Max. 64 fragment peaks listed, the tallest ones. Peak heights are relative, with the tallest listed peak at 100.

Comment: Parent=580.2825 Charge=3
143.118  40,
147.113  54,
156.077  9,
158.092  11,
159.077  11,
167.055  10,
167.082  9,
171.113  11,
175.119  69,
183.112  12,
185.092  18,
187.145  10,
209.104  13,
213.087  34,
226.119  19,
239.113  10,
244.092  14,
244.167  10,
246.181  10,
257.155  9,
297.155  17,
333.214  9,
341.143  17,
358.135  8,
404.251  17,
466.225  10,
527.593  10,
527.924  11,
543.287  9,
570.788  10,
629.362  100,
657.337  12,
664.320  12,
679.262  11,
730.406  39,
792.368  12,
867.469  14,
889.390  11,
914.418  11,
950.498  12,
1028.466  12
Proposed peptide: ASPDQNASTHTPQASVK, probability 99%
Error: -1.4 ppm
Explained intensity: 44%
Fragment assignments: 147.113 [y1] | 246.181 [y2] | 333.214 [y3] | 404.251 [y4] | 629.362 [y6] | 730.406 [y7] | 867.469 [y8] | 527.593 [y15^3] | 159.077 [b2] | 950.498 [y9-H2O] | 297.155 [int PQA] | 341.143 [int PDQ] | 358.135 [int DQN] | 527.924 [y15^3 M+1]

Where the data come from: organism=Equus caballus. Proteolysis: trypsin. Peptide fragmentation: HCD.